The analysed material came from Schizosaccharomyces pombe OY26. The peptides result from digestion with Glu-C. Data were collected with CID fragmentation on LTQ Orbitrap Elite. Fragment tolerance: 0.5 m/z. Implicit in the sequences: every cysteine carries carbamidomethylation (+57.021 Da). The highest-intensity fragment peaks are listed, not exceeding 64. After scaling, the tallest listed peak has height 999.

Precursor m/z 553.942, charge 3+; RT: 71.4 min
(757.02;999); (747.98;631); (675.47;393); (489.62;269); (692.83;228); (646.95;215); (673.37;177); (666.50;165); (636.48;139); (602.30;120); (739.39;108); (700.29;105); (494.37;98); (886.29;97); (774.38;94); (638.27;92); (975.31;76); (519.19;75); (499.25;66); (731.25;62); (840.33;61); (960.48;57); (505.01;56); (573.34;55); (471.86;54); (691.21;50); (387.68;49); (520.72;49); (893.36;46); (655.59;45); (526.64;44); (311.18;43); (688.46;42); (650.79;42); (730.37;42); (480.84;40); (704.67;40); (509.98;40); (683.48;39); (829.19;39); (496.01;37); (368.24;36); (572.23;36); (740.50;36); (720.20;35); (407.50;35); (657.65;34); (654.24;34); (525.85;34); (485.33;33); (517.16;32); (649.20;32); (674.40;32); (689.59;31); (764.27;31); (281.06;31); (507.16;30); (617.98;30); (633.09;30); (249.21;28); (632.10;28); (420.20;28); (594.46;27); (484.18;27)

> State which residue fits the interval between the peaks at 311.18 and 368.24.
Gap of 57.06 observed, consistent with residue mass 57.02 for glycine (G).

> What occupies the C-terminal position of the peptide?
E, glutamate.

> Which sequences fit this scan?
NFRALATGEKGFGYE
Probability correct: 0.99

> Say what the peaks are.
y2 = 311.18 | y3 = 368.24 | b7^2 = 387.68 | b9^2 = 480.84 | y9^2 = 494.37 | y5 = 572.23 | b11^2 = 573.34 | b5 = 602.30 | b12-NH3^2 or b12-H2O^2 = 638.27 | b12^2 = 646.95 | b13-H2O^2 = 666.50 | b6 = 673.37 | b6 M+1 = 674.40 | b13^2 = 675.47 | y6 = 700.29 | b14-H2O^2 = 747.98 | b14^2 = 757.02 | b7 = 774.38 | y8 = 886.29 | b9 = 960.48

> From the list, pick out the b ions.
b5, b6, b7, b9, b11, b12, b13 and b14.

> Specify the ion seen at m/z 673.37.
Peak m/z 673.37 -> b6: the first 6 residues (NFRALA), charge 1+.

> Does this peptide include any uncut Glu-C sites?
Total missed: 1 (after E9).